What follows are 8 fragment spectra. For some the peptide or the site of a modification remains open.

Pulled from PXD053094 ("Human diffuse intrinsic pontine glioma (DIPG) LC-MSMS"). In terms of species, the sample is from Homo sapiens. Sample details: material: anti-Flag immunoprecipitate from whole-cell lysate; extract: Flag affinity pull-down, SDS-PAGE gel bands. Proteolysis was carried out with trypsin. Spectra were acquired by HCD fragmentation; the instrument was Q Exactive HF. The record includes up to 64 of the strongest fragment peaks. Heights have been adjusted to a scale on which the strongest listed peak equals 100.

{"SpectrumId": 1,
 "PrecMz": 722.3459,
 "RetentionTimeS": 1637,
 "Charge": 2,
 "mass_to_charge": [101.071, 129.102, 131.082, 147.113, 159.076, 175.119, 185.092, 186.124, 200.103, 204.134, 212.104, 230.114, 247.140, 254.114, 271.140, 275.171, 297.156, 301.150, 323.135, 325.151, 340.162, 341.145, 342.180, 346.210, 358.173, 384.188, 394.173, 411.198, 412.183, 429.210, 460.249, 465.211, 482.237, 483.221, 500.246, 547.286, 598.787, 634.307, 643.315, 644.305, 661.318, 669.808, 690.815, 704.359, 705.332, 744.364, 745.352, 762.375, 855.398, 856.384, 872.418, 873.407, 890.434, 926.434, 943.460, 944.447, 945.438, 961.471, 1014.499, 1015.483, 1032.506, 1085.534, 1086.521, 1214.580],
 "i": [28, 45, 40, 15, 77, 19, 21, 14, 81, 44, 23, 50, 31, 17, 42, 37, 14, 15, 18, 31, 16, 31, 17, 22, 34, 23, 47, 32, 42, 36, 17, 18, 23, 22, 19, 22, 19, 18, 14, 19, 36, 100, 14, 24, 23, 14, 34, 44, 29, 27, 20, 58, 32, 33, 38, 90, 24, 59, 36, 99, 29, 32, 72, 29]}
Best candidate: SAAQAAAQ(-17.03)TNSNAAGK - moderate / SAAQAAAQTN(-17.03)SNAAGK - very weak
Peak assignments under the best match:
* 147.113 = y(1) +K
* 204.134 = y(2) +G
* 275.171 = y(3) +A
* 346.210 = y(4) +A
* 460.249 = y(5) +N
* 547.286 = y(6) +S
* 661.318 = y(7) +N
* 762.375 = y(8) +T
* 873.407 = y(9) +Q(-17.03)
* 944.447 = y(10) +A
* 1015.483 = y(11) +A
* 1086.521 = y(12) +A
* 1214.580 = y(13) +Q
* 643.315 = y(14)^2+ +A
* 159.076 = b(2) +SA
* 230.114 = b(3) +A
* 358.173 = b(4) +Q
* 429.210 = b(5) +A
* 500.246 = b(6) +A
* 129.102 = y(1)-H2O
* 186.124 = y(2)-H2O
* 644.305 = y(7)-NH3
* 744.364 = y(8)-H2O
* 745.352 = y(8)-NH3
* 855.398 = y(9)-H2O
* 856.384 = y(9)-NH3
* 926.434 = y(10)-H2O
* 598.787 = y(13)-H2O^2+
* 634.307 = y(14)-H2O^2+
* 212.104 = b(3)-H2O
* 340.162 = b(4)-H2O
* 341.145 = b(4)-NH3
* 411.198 = b(5)-H2O
* 412.183 = b(5)-NH3
* 482.237 = b(6)-H2O
* 483.221 = b(6)-NH3
* 131.082 = a(2)
* 200.103 = internal AQ
* 254.114 = internal AAQ(-17.03)
* 271.140 = internal AAQ
* 325.151 = internal AAAQ(-17.03)
* 342.180 = internal AAQA
* 101.071 = Q immonium

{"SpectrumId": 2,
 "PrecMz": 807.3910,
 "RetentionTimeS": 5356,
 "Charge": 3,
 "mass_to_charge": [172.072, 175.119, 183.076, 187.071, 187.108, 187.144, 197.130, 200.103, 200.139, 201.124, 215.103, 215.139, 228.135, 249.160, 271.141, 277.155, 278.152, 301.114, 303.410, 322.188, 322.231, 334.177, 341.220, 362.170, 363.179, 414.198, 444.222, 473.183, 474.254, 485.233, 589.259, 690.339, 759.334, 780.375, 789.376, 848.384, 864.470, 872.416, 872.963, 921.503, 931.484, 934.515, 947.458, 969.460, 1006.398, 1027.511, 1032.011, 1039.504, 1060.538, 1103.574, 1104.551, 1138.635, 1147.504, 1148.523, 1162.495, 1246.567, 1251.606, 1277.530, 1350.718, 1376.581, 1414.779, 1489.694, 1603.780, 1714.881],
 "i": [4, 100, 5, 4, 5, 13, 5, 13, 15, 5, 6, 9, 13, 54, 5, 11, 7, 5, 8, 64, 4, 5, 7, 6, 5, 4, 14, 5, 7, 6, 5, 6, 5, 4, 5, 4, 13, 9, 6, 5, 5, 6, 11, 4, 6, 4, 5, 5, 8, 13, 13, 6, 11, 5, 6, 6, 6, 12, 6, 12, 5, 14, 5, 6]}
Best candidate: YIGENLQLLVDRPDGTYC(+47.98)FR - strong
Chemical formula: C106H162N28O35S
Backbone bonds with an ion: 11 of 19
Residues the ladder does not order: Y1-I2, E4-L6, Q7-L8, P13-Y17
Peak assignments:
* 175.119 = y(1) +R
* 322.188 = y(2) +F
* 473.183 = y(3) +C(+47.98)
* 1006.398 = y(8)
* 1162.495 = y(9) +R
* 1277.530 = y(10) +D
* 1376.581 = y(11) +V
* 1489.694 = y(12) +L
* 277.155 = b(2) +YI
* 334.177 = b(3) +G
* 690.339 = b(6) +ENL
* 931.484 = b(8) +QL
* 1414.779 = b(12)
* 249.160 = a(2)
* 187.071 = internal GE
* 187.108 = internal VD-CO
* 200.139 = internal NL-CO
* 215.103 = internal VD
* 228.135 = internal NL
* 301.114 = internal GEN
* 414.198 = internal IGEN
* 485.233 = internal ENLQ

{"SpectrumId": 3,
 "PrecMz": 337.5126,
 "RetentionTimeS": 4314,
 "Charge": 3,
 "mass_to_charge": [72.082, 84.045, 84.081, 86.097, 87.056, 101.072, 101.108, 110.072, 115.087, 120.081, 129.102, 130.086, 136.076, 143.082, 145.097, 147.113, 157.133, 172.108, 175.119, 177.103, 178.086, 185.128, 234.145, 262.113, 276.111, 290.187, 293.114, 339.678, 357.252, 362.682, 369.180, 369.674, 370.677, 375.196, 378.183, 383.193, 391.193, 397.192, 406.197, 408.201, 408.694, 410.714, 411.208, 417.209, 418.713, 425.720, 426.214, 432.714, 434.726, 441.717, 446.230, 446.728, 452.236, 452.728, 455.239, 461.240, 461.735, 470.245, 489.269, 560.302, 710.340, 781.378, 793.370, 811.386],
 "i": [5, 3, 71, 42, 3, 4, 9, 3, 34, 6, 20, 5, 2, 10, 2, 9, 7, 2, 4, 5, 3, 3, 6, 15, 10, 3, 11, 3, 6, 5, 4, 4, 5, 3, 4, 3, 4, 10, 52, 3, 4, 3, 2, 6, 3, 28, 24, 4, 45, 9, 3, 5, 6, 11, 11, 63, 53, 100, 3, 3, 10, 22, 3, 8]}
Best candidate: AALQELLSK with a calcium ion in place of two protons (+37.947 Da); the site is not settled - moderate / AAIDKSYDK - very weak
Peak assignments under the best match:
* 147.113 = y(1) +K
* 234.145 = y(2) +S
* 378.183 = y(6)^2+
* 434.726 = y(7)^2+ +L
* 470.245 = y(8)^2+ +A
* 143.082 = b(2) +AA
* 129.102 = y(1)-H2O
* 130.086 = y(1)-NH3
* 369.180 = y(6)-H2O^2+
* 369.674 = y(6)-NH3^2+
* 425.720 = y(7)-H2O^2+
* 426.214 = y(7)-NH3^2+
* 461.240 = y(8)-H2O^2+
* 461.735 = y(8)-NH3^2+
* 115.087 = a(2)
* 157.133 = internal AL-CO
* 185.128 = internal AL
* 84.045 = Q-NH3 immonium
* 84.081 = K-NH3 immonium
* 86.097 = L/I immonium
* 101.072 = Q immonium
* 101.108 = K immonium

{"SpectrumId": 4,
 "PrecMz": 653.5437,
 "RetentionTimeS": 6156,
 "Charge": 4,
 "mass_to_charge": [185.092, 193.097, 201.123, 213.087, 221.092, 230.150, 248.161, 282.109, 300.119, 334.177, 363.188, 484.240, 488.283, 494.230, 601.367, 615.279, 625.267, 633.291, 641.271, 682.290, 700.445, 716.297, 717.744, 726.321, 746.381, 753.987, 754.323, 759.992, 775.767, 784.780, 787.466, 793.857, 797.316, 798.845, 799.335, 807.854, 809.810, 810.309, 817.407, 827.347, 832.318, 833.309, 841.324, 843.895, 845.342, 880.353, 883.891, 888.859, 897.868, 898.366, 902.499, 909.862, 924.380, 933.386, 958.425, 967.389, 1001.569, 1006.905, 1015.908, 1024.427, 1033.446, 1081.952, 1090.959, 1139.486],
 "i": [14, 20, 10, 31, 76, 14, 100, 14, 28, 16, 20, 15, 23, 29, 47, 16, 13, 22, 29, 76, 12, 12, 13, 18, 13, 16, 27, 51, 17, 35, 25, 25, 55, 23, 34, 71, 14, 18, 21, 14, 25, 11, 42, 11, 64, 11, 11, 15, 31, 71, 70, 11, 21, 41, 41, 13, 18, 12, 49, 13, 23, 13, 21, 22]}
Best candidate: YGLPDSLAILSEMGEVTDGMMDTK plus a potassium ion in place of a proton (+37.956 Da), site not determined - strong
Peak assignments:
* 248.161 = y(2) +TK
* 363.188 = y(3) +D
* 494.230 = y(4) +M
* 625.267 = y(5) +M
* 682.290 = y(6) +G
* 797.316 = y(7) +D
* 898.366 = y(8) +T
* 784.780 = y(14)^2+
* 841.324 = y(15)^2+ +L
* 897.868 = y(16)^2+ +I
* 933.386 = y(17)^2+ +A
* 1033.446 = y(19)^2+ +SL
* 1090.959 = y(20)^2+ +D
* 1139.486 = y(21)^2+ +P
* 221.092 = b(2) +YG
* 334.177 = b(3) +L
* 633.291 = b(6) +PDS
* 746.381 = b(7) +L
* 817.407 = b(8) +A
* 230.150 = y(2)-H2O
* 880.353 = y(8)-H2O
* 832.318 = y(15)-H2O^2+
* 888.859 = y(16)-H2O^2+
* 924.380 = y(17)-H2O^2+
* 1024.427 = y(19)-H2O^2+
* 1081.952 = y(20)-H2O^2+
* 615.279 = b(6)-H2O
* 193.097 = a(2)
* 185.092 = internal PD-CO
* 201.123 = internal SL
* 213.087 = internal PD
* 282.109 = internal PDS-H2O
* 300.119 = internal PDS
* 484.240 = internal PDSLA

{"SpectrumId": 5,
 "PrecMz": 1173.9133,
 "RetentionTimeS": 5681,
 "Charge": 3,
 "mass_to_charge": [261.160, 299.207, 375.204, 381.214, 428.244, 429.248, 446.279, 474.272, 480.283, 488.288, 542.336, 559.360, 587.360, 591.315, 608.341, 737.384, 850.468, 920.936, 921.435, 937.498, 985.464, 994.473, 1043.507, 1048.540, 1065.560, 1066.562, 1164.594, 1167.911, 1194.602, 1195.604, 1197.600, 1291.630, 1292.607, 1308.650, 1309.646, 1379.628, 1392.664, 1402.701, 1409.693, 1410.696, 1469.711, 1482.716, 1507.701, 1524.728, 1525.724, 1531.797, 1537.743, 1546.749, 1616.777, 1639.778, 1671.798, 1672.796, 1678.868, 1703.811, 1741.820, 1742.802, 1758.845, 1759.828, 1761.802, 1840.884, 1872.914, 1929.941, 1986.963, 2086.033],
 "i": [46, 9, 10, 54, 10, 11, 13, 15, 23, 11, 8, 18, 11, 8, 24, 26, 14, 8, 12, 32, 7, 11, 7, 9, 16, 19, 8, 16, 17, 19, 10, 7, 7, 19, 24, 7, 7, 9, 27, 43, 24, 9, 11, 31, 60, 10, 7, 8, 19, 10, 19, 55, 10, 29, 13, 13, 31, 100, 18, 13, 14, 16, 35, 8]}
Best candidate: unknown

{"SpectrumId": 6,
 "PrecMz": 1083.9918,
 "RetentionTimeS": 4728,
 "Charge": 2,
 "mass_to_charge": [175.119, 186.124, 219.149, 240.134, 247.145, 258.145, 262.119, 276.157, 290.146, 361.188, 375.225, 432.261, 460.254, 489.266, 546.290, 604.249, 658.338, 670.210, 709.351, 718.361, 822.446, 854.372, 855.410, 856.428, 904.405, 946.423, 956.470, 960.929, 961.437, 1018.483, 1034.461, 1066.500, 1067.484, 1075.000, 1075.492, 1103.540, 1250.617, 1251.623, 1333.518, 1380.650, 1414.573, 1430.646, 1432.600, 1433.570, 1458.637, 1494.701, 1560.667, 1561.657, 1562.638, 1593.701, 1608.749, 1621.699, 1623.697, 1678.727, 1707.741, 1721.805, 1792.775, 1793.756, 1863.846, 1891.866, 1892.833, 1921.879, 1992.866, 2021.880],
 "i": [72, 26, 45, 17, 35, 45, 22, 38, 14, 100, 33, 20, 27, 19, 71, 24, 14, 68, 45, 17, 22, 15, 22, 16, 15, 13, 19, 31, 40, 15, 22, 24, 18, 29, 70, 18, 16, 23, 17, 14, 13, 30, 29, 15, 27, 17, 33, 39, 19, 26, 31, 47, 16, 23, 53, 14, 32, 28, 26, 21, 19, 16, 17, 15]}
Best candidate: M(+15.99)NCDRVFNVFCLYGNVEK - strong
Chemical formula: C94H143N25O28S3
Backbone bonds with an ion: 6 of 17
Residues the ladder does not order: M1-C11, E17-K18
Peak assignments:
* 276.157 = y(2) +EK
* 375.225 = y(3) +V
* 489.266 = y(4) +N
* 546.290 = y(5) +G
* 709.351 = y(6) +Y
* 822.446 = y(7) +L
* 1458.637 = b(12)
* 1621.699 = b(13) +Y
* 1678.727 = b(14) +G
* 1792.775 = b(15) +N
* 946.423 = b(16)^2+ +V
* 258.145 = y(2)-H2O
* 1430.646 = a(12)
* 1593.701 = a(13)
* 1075.000 = p-H2O^2+
* 1075.492 = p-NH3^2+
* 361.188 = internal VFN
* 460.254 = internal VFNV

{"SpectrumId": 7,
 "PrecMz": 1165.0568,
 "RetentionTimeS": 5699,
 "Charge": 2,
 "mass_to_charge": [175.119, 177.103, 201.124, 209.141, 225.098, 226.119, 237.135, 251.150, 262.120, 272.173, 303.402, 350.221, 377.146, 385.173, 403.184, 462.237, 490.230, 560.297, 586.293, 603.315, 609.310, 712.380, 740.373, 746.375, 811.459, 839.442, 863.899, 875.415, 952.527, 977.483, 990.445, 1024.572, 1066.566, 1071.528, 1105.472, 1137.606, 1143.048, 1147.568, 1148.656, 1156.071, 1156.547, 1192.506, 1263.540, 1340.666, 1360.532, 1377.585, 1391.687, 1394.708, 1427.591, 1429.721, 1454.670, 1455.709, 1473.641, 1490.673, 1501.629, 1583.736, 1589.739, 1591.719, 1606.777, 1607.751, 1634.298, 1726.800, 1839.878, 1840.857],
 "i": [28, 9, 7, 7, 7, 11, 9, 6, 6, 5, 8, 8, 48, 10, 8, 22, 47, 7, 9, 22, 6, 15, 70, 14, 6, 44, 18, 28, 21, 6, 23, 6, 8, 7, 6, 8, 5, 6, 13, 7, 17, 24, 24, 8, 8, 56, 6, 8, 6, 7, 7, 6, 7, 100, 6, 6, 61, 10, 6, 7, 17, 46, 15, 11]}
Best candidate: (+57.02)-FGDILHVINASDDEWWQAR - moderate
Peak assignments:
* 175.119 = y(1) +R
* 560.297 = y(4) +WQA
* 746.375 = y(5) +W
* 875.415 = y(6) +E
* 990.445 = y(7) +D
* 1105.472 = y(8) +D
* 1192.506 = y(9) +S
* 1263.540 = y(10) +A
* 1377.585 = y(11) +N
* 1490.673 = y(12) +I
* 1589.739 = y(13) +V
* 1726.800 = y(14) +H
* 863.899 = y(14)^2+
* 1839.878 = y(15) +L
* 262.120 = b(2) +(+57.02)-FG
* 377.146 = b(3) +D
* 490.230 = b(4) +I
* 603.315 = b(5) +L
* 740.373 = b(6) +H
* 839.442 = b(7) +V
* 952.527 = b(8) +I
* 1066.566 = b(9) +N
* 1137.606 = b(10) +A
* 1583.736 = b(14)
* 1473.641 = y(12)-NH3
* 177.103 = a(1)
* 462.237 = a(4)
* 712.380 = a(6)
* 1156.547 = p-NH3^2+
* 209.141 = internal HV-CO
* 237.135 = internal HV
* 251.150 = internal LH
* 350.221 = internal LHV

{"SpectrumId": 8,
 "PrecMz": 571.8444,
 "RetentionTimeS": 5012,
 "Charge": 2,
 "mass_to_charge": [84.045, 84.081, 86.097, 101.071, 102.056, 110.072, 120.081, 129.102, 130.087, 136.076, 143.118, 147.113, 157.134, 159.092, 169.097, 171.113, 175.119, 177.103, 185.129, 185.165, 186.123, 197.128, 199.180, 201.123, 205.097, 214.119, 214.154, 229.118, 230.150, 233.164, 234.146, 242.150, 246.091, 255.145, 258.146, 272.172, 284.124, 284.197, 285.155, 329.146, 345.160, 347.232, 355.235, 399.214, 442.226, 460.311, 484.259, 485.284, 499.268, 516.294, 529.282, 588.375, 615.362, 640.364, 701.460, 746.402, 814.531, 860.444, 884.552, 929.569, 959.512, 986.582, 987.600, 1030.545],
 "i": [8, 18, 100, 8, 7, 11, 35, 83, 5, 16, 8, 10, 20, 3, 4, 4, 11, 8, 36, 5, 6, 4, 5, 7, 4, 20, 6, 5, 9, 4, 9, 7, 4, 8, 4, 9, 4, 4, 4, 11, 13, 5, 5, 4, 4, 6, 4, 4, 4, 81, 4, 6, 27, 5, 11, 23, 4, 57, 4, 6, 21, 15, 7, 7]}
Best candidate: (+57.02)-VGDIIQIISK - strong
Chemical formula: C51H91N13O16
Backbone bonds with an ion: 9 of 9
Residues the ladder does not order: none
Peak assignments:
* 147.113 = y(1) +K
* 234.146 = y(2) +S
* 347.232 = y(3) +I
* 460.311 = y(4) +I
* 588.375 = y(5) +Q
* 701.460 = y(6) +I
* 814.531 = y(7) +I
* 929.569 = y(8) +D
* 986.582 = y(9) +G
* 214.119 = b(2) +(+57.02)-VG
* 329.146 = b(3) +D
* 442.226 = b(4) +I
* 130.087 = y(1)-NH3
* 485.284 = y(9)-NH3^2+
* 129.102 = a(1)
* 186.123 = a(2)
* 355.235 = internal IIQ
* 84.045 = Q-NH3 immonium
* 84.081 = K-NH3 immonium
* 86.097 = L/I immonium
* 101.071 = Q immonium